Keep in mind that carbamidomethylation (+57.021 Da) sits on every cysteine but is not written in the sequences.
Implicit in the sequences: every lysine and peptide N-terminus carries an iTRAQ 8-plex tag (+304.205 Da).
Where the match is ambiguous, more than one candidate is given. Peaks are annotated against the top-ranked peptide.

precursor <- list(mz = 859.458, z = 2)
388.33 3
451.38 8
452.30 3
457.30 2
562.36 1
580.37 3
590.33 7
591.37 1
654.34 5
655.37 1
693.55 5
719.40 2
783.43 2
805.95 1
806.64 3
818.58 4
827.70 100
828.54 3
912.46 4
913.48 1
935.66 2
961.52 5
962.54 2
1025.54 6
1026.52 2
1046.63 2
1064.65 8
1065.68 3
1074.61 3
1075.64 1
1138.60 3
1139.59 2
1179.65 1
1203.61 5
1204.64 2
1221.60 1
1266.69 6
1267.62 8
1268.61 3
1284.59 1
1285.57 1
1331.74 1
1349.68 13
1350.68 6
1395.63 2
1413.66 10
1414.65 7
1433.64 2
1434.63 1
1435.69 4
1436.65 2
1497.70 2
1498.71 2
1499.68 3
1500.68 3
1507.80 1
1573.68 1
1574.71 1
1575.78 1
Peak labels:
451.38  y1 +K
580.37  y2 +E
693.55  y3 +L
806.64  y4 +I
935.66  y5 +E
1064.65  y6 +E
590.33  y7^2+ +D
1266.69  y8 +S
452.30  b1 +M[+15.9949]
654.34  b3 +SD
783.43  b4 +E
912.46  b5 +E
1025.54  b6 +I
1138.60  b7 +L
1267.62  b8 +E
655.37  b3 isotope
913.48  b5 isotope
1026.52  b6 isotope
1065.68  y6 isotope
1139.59  b7 isotope
1268.61  b8 isotope
Rank 1: M[+15.9949]SDEEILEK
Confidence in the match: 99%
Formula: C59[13C]14H124N16[15N]2O26S; Calculated monoisotopic mass: 1716.9065 Da; Bonds covered: 8 of 8; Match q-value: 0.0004; Residues the ladder does not order: none

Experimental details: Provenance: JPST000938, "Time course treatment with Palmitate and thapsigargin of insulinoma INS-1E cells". The sample under study is from Rattus rattus. The peptides result from digestion with trypsin. These are CID spectra acquired on LTQ Orbitrap Velos. Fragments were measured at unit resolution, so match them within 0.5 m/z.